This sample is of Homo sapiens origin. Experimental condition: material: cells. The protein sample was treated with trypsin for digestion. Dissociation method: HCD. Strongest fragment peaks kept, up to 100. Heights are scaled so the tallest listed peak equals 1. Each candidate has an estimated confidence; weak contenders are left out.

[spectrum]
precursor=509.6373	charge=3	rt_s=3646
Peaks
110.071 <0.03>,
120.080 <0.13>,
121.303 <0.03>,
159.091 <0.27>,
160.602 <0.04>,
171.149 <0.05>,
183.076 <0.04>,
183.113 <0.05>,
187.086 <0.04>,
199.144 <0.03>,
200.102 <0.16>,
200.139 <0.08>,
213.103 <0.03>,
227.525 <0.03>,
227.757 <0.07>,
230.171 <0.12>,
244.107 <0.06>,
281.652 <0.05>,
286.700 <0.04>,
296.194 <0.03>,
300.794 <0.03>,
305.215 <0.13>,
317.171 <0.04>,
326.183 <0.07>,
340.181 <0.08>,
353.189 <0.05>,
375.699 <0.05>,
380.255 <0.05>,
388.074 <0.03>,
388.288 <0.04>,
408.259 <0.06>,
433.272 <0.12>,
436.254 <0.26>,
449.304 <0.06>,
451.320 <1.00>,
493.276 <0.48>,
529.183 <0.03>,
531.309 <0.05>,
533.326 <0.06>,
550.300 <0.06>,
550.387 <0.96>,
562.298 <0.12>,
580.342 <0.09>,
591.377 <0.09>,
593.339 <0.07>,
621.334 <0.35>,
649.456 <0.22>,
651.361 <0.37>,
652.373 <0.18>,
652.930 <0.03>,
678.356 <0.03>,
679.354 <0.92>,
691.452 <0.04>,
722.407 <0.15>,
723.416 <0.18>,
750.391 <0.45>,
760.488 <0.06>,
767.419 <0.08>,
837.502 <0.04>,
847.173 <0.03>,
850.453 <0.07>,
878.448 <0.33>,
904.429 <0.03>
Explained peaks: 451.320 (y1 +K(+304.21)) | 550.387 (y2 +V) | 649.456 (y3 +V) | 436.254 (b1 +(+304.21)-M) | 493.276 (b2 +G) | 679.354 (b3 +W) | 750.391 (b4 +A) | 878.448 (b5 +Q) | 760.488 (y4-NH3) | 408.259 (a1) | 651.361 (a3) | 850.453 (a5) | 171.149 (internal VV-CO) | 199.144 (internal VV) | 200.102 (internal AQ) | 244.107 (internal GW) | 159.091 (W immonium) | 305.215 (whole tag)
Sequence: (+304.21)-MGWAQVVK(+304.21), probability 99%
Modifications: a TMTpro tag on the N-terminus and a TMTpro tag on K8
Elemental formula: C58[13C]14H117N13[15N]4O16S
Monoisotopic mass: 1525.8936 Da
Share of listed intensity explained: 65%
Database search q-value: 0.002
Protein match: Zinc finger CCHC domain-containing protein 3 (ZCCHC3, Q9NUD5)
Taxon: Homo sapiens
Order not shown by the fragments: none